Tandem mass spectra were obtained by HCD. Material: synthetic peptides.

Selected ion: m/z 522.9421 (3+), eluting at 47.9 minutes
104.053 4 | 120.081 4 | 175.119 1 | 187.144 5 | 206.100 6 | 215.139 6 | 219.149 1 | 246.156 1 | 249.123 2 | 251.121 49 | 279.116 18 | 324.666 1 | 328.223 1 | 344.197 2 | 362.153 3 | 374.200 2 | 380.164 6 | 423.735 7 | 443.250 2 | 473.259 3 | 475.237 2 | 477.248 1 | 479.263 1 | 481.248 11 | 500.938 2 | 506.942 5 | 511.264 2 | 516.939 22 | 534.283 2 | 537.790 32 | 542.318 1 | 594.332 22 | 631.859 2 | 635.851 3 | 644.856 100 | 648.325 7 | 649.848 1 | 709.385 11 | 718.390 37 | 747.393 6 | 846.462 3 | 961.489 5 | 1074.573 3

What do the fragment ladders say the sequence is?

Given a precursor m/z of 522.9421 and a charge of 3+, the neutral mass equals 1565.804 Da.

The y series goes from the C-terminus, and its starting value is water plus a proton (19.018):
y1 175.119: +156.101 = R
y2 246.156: +71.037 = A
y4 534.283: +288.127 = possibly C(+57.02) + K (order not shown)
y5 648.325: +114.042 = N
y6 747.393: +99.068 = V
y7 846.462: +99.069 = V
y8 961.489: +115.027 = D
y9 1074.573: +113.084 = L/I
MH+ - last y ion: 492.24 = an unresolved gap

Starting from a proton (1.007), the b series reads from the N-terminus:
b2 279.116: +278.109 = possibly D + Y, or F + M (order not shown)
b3 380.164: +101.048 = T

b 380.164 plus y 1074.573 differs from the neutral mass plus two protons by 113.08 = L/I

Combined: <gap 278.109>TLLDVVN<gap 288.127>AR. These steps give only the mass of each gap. Mass does not tell L from I, so L stands for either.

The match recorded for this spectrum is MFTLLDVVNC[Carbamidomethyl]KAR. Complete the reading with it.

Gap 278.109 -> MF (278.109)
Gap 288.127 -> C[Carbamidomethyl]K (288.126)
Whole peptide: calculated 1565.806 Da, measured 1565.804.

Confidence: 99%
Labelled peaks:
y1+	175.119
y2+	246.156
y4+	534.283
y5+	648.325
y5++	324.666
y6+	747.393
y6++	374.200
y7+	846.462
y7++	423.735
y8+	961.489
y8++	481.248
y9+	1074.573
y9++	537.790
y10++	594.332
y11++	644.856
y12++	718.390
y12+++	479.263
b2+	279.116
b3+	380.164
y11-H2O++	635.851
y12-H2O++	709.385
b3-H2O+	362.153
b4-H2O+	475.237
a2+	251.121
p-H2O+++	516.939
int(TL-CO)	187.144
int(TL)	215.139
int(FT)	249.123
int(TLL)	328.223
int(TLLD)	443.250
immonium M	104.053
immonium F	120.081